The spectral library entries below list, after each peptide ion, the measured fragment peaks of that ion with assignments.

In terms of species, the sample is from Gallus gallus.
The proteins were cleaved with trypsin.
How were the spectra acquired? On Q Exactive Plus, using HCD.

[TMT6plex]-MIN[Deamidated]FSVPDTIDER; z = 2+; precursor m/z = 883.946
mz 110.071 abund 8 / mz 120.081 abund 7 <immonium F> / mz 136.075 abund 6 / mz 175.118 abund 32 <y1> / mz 176.160 abund 8
mz 230.169 abund 61 <tag ion> / mz 248.181 abund 7 / mz 304.160 abund 100 <y2> / mz 333.214 abund 14 <a1> / mz 361.209 abund 25 <b1>
mz 376.273 abund 21 / mz 446.300 abund 8 <a2> / mz 474.293 abund 12 <b2> / mz 489.357 abund 12 / mz 542.246 abund 10 <internal PDTID>
mz 589.320 abund 43 <b3> / mz 621.305 abund 8 / mz 633.318 abund 38 <y5> / mz 736.393 abund 15 <b4> / mz 823.417 abund 36 <b5>
mz 845.401 abund 14 <y7> / mz 847.446 abund 7 / mz 874.942 abund 8 <precursor-H2O++> / mz 894.492 abund 7 <a6> / mz 904.473 abund 14 <b6-H2O>
mz 922.484 abund 23 <b6> / mz 1031.506 abund 7 <y9> / mz 1067.618 abund 11 / mz 1134.569 abund 9 <b8> / mz 1160.555 abund 6 <y10-H2O>
mz 1166.685 abund 7 / mz 1178.565 abund 25 <y10> / mz 1293.594 abund 11 <y11> / mz 1362.796 abund 10 / mz 1406.665 abund 8 <y12>
mz 1463.711 abund 9 <b11> / mz 1591.732 abund 7 / mz 1608.763 abund 15 / mz 1609.785 abund 17 / mz 1610.757 abund 10
Confidence in the match: 0.99

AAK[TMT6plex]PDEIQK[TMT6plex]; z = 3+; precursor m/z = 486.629
mz 102.055 abund 4 <immonium E> / mz 110.072 abund 11 / mz 115.087 abund 16 <a2> / mz 136.075 abund 5 / mz 143.081 abund 8 <b2>
mz 175.119 abund 7 / mz 185.092 abund 11 <internal PD-CO> / mz 213.087 abund 37 <internal PD> / mz 229.167 abund 4 / mz 230.170 abund 100 <tag ion>
mz 243.666 abund 5 / mz 244.157 abund 5 <y2-NH3++> / mz 248.180 abund 4 / mz 313.243 abund 8 / mz 330.270 abund 8
mz 342.129 abund 32 <internal PDE> / mz 376.275 abund 49 <y1> / mz 386.259 abund 8 / mz 409.209 abund 5 / mz 421.234 abund 5 <b6++>
mz 429.301 abund 9 <internal AK[TMT6plex]> / mz 454.284 abund 8 / mz 455.214 abund 5 <internal PDEI> / mz 457.296 abund 12 / mz 472.345 abund 15 <a3>
mz 479.772 abund 5 <y6++> / mz 500.339 abund 58 <b3> / mz 504.334 abund 69 <y2> / mz 557.306 abund 5 / mz 570.345 abund 4 <internal K[TMT6plex]PD>
mz 602.374 abund 6 / mz 617.417 abund 24 <y3> / mz 658.403 abund 4 <y7++> / mz 699.387 abund 6 <internal K[TMT6plex]PDE> / mz 712.420 abund 8 <b5>
mz 728.449 abund 7 <y4-H2O> / mz 746.461 abund 12 <y4> / mz 841.461 abund 8 <b6> / mz 861.487 abund 12 <y5> / mz 958.536 abund 5 <y6>
Confidence in the match: 0.99

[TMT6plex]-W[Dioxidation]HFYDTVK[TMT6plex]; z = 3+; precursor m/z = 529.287
mz 110.071 abund 52 <immonium H> / mz 120.081 abund 100 <immonium F> / mz 136.076 abund 28 <immonium Y> / mz 156.077 abund 6 / mz 171.091 abund 8
mz 175.119 abund 17 / mz 185.092 abund 20 / mz 188.160 abund 6 / mz 213.087 abund 30 / mz 220.626 abund 6
mz 230.170 abund 68 <tag ion> / mz 248.180 abund 14 / mz 257.139 abund 20 <internal HF-CO> / mz 270.150 abund 17 / mz 273.211 abund 5
mz 283.144 abund 9 / mz 285.133 abund 18 <internal HF> / mz 293.152 abund 73 <b2++> / mz 322.187 abund 11 / mz 343.253 abund 7
mz 376.275 abund 57 <y1> / mz 385.253 abund 8 / mz 430.228 abund 16 / mz 430.287 abund 6 / mz 440.245 abund 12
mz 448.239 abund 69 <b1> / mz 458.281 abund 12 / mz 475.344 abund 22 <y2> / mz 496.320 abund 6 / mz 496.822 abund 74
mz 520.776 abund 6 / mz 567.287 abund 10 <b2-H2O> / mz 576.391 abund 33 <y3> / mz 585.296 abund 42 <b2> / mz 612.823 abund 19
mz 691.418 abund 28 <y4> / mz 737.360 abund 7 / mz 835.512 abund 8 / mz 836.504 abund 8 / mz 854.479 abund 20 <y5>
Confidence in the match: 0.90

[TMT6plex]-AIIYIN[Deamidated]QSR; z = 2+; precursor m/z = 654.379
mz 110.071 abund 21 / mz 120.081 abund 25 / mz 136.077 abund 13 <immonium Y> / mz 158.092 abund 11 <y1-NH3> / mz 159.076 abund 17
mz 175.118 abund 44 <y1> / mz 175.156 abund 12 / mz 183.149 abund 12 / mz 188.158 abund 12 / mz 211.144 abund 16
mz 230.169 abund 100 <tag ion> / mz 242.113 abund 34 / mz 248.180 abund 14 / mz 260.124 abund 17 / mz 262.151 abund 10 <y2>
mz 273.212 abund 16 <a1> / mz 301.207 abund 28 <b1> / mz 359.211 abund 11 / mz 376.275 abund 51 / mz 390.209 abund 74 <y3>
mz 414.287 abund 26 <b2> / mz 489.359 abund 16 / mz 504.333 abund 28 / mz 505.235 abund 20 <y4> / mz 523.343 abund 23
mz 527.370 abund 33 <b3> / mz 600.369 abund 30 / mz 603.408 abund 14 / mz 605.848 abund 12 / mz 614.778 abund 13
mz 645.369 abund 19 <precursor-H2O++> / mz 690.435 abund 55 <b4> / mz 784.397 abund 13 / mz 803.517 abund 20 <b5> / mz 850.510 abund 11
mz 900.569 abund 44 / mz 918.543 abund 19 <b6> / mz 1078.591 abund 9 / mz 1149.613 abund 29 / mz 1150.620 abund 38
Confidence in the match: 0.99